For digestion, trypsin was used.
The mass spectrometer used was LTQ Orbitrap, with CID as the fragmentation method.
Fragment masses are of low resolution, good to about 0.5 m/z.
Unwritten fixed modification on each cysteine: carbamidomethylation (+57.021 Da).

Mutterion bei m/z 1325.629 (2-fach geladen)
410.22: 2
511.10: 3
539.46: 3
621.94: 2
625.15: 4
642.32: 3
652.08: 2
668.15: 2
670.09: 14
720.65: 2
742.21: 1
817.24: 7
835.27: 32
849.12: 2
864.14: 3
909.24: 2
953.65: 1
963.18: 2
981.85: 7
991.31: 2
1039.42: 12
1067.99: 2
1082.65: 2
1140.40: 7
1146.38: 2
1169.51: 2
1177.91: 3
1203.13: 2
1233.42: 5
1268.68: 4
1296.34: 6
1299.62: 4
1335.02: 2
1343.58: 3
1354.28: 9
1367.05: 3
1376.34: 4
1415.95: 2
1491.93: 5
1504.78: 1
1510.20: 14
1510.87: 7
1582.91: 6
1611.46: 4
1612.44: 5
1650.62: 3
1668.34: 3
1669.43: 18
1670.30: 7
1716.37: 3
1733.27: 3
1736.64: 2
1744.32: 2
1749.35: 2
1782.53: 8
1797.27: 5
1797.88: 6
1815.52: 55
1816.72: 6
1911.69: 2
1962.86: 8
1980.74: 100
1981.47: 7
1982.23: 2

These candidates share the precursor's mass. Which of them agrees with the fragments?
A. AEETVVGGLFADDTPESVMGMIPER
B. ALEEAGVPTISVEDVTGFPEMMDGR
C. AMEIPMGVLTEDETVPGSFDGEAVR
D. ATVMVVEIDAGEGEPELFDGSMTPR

Option B. Matches (b and y ions) = 0 for A, 19 for B, 0 for C and 0 for D.

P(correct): 99%
Fragment annotation:
a7 642.32
b7-18 652.08
b7 670.09
y7-18 817.24
y7 835.27
b10-18 963.18
y9 1039.42
y10 1140.40
y23^2+ 1233.42
b13 1296.34
y12 1354.28
b16 1611.46
b17-18 1650.62
y15 1669.43
y15 isotope 1670.30
y16 1782.53
b18-18 1797.88
b18 1815.52
b18 isotope 1816.72
y18-18 1962.86
y18 1980.74